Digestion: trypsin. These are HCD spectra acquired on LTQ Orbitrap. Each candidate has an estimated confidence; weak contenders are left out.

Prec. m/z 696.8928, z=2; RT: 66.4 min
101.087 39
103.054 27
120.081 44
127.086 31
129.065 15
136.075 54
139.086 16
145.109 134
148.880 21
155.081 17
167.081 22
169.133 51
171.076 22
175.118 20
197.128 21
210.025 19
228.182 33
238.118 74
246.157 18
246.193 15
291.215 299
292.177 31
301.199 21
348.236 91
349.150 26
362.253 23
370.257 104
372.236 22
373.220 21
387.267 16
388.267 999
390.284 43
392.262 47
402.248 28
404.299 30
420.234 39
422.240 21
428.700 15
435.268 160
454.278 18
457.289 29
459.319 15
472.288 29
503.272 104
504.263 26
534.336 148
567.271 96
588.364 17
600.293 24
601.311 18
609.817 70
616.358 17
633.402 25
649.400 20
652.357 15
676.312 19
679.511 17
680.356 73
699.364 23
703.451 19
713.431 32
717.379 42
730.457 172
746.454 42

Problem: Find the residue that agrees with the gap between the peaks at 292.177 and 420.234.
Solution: Gap: 128.057 | Match: glutamine (Q) | Residue mass: 128.059

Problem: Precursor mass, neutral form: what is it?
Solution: Mass (neutral) 1391.771 Da, computed as (m/z − 1.00728) × 2.

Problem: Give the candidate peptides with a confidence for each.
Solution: [+144.1021]-FQM[+15.9949]IPLDPK[+144.1021] (0.99)

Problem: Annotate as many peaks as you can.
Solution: 120.081 imm F; 145.109 tag ion; 291.215 y1; 292.177 b1; 370.257 y2-H2O; 388.267 y2; 420.234 b2; 503.272 b3-CH4SO; 567.271 b3; 616.358 b4-CH4SO; 652.357 a4; 680.356 b4; 713.431 y5

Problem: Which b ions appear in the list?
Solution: b1, b2, b3 and b4.

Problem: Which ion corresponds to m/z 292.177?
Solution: Ion b1 is the peak at m/z 292.177: the first residue (F), charge 1+.

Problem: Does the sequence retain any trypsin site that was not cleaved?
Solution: No.